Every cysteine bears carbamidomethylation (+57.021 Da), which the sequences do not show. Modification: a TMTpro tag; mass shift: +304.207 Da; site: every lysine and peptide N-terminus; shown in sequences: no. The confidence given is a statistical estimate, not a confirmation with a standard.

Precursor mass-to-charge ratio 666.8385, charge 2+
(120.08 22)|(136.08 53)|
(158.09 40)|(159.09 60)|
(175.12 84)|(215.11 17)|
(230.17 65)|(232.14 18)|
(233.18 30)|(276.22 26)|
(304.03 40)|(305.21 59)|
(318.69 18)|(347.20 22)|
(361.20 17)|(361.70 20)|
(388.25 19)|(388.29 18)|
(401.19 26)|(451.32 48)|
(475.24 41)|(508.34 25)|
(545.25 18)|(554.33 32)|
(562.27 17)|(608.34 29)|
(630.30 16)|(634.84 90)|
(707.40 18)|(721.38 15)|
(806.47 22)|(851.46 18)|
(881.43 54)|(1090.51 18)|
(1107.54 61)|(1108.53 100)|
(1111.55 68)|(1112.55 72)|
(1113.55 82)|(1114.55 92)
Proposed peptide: M[Oxidation]GYVSGWGR (almost certain)
PTMs: oxidation on M1 | Calculated monoisotopic mass: 1331.6617 Da | Precursor error: +0.6 ppm | Bonds covered: 5 of 8 | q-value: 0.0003 | From protein: Haptoglobin (Hp, P06866) | Residues: 219-227 | Measured neutral mass: 1331.662 Da
Labelled peaks:
(120.08 22) n/a|(136.08 53) Y immonium|
(158.09 40) y1-NH3|(159.09 60) W immonium|
(175.12 84) y1|(215.11 17) y2-NH3|
(230.17 65) n/a|(232.14 18) y2|
(233.18 30) n/a|(276.22 26) n/a|
(304.03 40) n/a|(305.21 59) tag ion|
(318.69 18) n/a|(347.20 22) n/a|
(361.20 17) n/a|(361.70 20) n/a|
(388.25 19) n/a|(388.29 18) n/a|
(401.19 26) y3-NH3|(451.32 48) n/a|
(475.24 41) y4|(508.34 25) n/a|
(545.25 18) y5-NH3|(554.33 32) n/a|
(562.27 17) y5|(608.34 29) b3-CH4SO|
(630.30 16) n/a|(634.84 90) precursor-CH4SO^2|
(707.40 18) b4-CH4SO|(721.38 15) n/a|
(806.47 22) n/a|(851.46 18) b6-CH4SO|
(881.43 54) y8|(1090.51 18) n/a|
(1107.54 61) n/a|(1108.53 100) n/a|
(1111.55 68) n/a|(1112.55 72) n/a|
(1113.55 82) n/a|(1114.55 92) n/a

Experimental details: Source species: Rattus norvegicus. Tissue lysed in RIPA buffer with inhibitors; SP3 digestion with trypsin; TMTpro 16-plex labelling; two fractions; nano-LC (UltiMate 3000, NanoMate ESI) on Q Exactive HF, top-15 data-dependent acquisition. Experimental condition: strain: Wistar (RjHan:WI), male; material: liver; fraction: 1. Digestion protease: trypsin. The spectra come from Q Exactive HF, and fragmentation was by HCD.